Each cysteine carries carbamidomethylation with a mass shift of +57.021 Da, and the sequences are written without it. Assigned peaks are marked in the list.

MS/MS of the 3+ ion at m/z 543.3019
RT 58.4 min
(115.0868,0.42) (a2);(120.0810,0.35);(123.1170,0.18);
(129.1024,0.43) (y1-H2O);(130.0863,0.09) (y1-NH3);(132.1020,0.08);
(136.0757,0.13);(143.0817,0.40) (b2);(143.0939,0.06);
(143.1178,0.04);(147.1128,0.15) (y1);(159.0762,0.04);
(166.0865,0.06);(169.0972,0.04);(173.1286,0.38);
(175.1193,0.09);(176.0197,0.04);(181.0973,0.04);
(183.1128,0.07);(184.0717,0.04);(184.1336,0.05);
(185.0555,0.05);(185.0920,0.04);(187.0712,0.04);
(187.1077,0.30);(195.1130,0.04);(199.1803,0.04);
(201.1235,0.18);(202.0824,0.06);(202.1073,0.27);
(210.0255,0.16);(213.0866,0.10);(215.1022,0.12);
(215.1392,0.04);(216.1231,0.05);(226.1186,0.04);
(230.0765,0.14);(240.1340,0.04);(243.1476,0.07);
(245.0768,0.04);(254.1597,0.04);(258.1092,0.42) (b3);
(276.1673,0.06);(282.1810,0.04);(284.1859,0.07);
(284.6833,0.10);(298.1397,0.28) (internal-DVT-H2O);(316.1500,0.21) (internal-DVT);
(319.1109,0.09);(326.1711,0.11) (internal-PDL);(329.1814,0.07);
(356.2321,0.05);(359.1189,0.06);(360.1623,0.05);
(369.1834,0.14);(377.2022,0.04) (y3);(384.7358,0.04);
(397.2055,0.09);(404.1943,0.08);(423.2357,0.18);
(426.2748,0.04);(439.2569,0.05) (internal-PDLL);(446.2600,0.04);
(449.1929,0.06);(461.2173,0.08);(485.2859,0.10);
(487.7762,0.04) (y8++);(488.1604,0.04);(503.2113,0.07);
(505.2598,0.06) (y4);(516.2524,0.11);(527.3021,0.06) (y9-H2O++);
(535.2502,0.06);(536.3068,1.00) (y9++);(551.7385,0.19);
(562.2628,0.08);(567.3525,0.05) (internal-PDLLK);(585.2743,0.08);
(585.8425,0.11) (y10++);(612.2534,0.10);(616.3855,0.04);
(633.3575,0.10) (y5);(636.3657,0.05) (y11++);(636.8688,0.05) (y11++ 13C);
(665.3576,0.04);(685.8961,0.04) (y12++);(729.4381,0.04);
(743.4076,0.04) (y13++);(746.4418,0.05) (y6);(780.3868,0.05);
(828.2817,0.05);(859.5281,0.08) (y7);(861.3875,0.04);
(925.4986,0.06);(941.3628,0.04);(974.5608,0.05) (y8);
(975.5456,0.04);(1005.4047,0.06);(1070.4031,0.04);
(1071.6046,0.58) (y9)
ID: AADVTVPDLLKQTEK
ID confidence: high, 99%
Mods: none
Calculated monoisotopic mass: 1626.8829 Da
Precursor mass error: +0.6 ppm
Intensity explained: 44%
Backbone bonds with an ion: 12 of 14
Protein: Uncharacterized protein (Esi_0042_0127, D7G0T4)
Protein positions: 43-57
Taxon: Ectocarpus siliculosus
Neutral mass: 1626.884 Da

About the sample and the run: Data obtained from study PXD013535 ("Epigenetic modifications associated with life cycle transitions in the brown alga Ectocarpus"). Sample source (organism): Ectocarpus siliculosus. Experimental condition: strain: Ec32; material: histones from isolated nuclei; extract: acid-extracted histones, SDS-PAGE gel band, protease digest. Proteins were digested with trypsin. Data were collected with HCD fragmentation on Q Exactive HF-X.